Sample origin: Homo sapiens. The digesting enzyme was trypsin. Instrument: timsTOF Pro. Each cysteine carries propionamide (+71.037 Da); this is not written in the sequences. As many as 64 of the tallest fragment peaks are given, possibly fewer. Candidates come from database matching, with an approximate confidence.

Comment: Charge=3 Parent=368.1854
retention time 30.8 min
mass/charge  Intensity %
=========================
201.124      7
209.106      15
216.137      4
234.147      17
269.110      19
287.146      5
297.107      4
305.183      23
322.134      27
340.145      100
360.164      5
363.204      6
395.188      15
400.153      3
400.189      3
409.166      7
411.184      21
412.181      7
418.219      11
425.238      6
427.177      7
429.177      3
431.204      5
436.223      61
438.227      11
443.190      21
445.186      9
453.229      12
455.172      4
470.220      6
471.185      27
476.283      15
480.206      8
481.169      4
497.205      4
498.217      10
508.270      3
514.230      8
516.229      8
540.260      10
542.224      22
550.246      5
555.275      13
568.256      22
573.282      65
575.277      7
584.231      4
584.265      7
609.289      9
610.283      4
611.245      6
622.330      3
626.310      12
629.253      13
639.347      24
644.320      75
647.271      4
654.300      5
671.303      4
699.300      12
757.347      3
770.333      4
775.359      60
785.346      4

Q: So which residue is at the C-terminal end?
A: Lysine, K.

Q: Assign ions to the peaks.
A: 216.137: y(2)-H2O | 234.147: y(2) | 287.146: y(5)^2 | 305.183: y(3) | 340.145: internal-MAH | 411.184: internal-AHMA | 418.219: y(4)-H2O | 427.177: internal-HMAS | 436.223: y(4) | 453.229: internal-LMAH | 471.185: internal-MAHM | 555.275: y(5)-H2O | 573.282: y(5) | 626.310: y(6)-H2O | 644.320: y(6) | 757.347: y(7)-H2O | 775.359: y(7)

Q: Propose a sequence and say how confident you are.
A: VDLMAHMASK (confidence 99%)